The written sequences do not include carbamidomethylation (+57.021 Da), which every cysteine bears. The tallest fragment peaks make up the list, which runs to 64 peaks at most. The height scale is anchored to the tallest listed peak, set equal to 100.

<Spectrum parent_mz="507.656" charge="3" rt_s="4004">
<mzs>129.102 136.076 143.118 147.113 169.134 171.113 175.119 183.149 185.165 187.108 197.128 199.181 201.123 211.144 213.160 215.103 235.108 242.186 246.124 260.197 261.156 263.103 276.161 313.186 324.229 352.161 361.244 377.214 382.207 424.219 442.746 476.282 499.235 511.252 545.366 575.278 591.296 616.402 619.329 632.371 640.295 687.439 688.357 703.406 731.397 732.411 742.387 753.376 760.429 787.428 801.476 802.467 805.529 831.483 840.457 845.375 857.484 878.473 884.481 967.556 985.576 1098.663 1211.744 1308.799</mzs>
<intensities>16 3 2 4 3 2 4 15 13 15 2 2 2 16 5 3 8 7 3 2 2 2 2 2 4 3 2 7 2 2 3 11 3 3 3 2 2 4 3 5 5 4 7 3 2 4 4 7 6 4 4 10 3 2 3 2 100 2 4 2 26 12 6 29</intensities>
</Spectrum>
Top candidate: IVPIIKPGAGVVTTR
Certainty: 0.99
Modified residues: none
Formula: C70H125N19O18
Share of listed intensity explained: 63%
Bond coverage: 11 of 14
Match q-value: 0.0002
Order taken from the database: I1-V2, G10-V11
Peak assignments: int VP-CO (169.134); y1 (175.119); int PI-CO (183.149); a2 (185.165); int VP (197.128); int VT (201.123); int PI (211.144); b2 (213.160); int IK (242.186); b6-NH3++ (324.229); y3 (377.214); int PGAGV (382.207); y4 (476.282); y6 (632.371); y7 (703.406); y8 (760.429); y9-NH3 (840.457); y9 (857.484); y10 (985.576); y11 (1098.663); y12 (1211.744); y13 (1308.799)
Probable co-eluting peptide: DFLESYGGK/2 at m/z 508.24, with y1 (147.113); y3 (261.156); b2 (263.103); y4 (424.219); y5 (511.252); y6 (640.295); y7 (753.376)

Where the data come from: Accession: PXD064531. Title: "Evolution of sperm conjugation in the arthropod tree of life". Conditions of this sample: organism: Cuerna striata; material: spermatostyles (pooled from several males); extract: SDS-PAGE gel slice, in-gel tryptic digest; fraction: gel slice 4. Cleavage enzyme: trypsin. The peptides were measured on Orbitrap Fusion Lumos.